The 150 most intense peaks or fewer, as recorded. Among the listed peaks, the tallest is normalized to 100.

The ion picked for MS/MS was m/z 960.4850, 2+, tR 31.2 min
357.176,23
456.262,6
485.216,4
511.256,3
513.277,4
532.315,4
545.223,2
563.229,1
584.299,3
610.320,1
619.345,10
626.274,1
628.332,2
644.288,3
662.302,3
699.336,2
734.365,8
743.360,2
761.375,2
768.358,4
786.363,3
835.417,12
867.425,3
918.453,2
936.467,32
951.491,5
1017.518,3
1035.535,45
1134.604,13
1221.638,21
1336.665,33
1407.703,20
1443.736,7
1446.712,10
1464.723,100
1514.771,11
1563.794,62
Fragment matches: b(4)+ = 456.262; prec-H2O++ = 951.491; y(10)+ = 1336.665; y(11)+ = 1407.703; y(12)-H2O+ = 1446.712; y(12)+ = 1464.723
Assignment: IADRGAEFVPAREWM(+15.99)R - 0.60; else another sequence or form - 0.40
Precursor neutral mass: 1918.955 Da

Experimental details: Taxonomy: Arabidopsis thaliana. Experimental condition: strain: Col-0; time: 2.5 weeks growth; medium: soil, 16 hour photoperiod. Protease: trypsin. Instrument used: Q Exactive.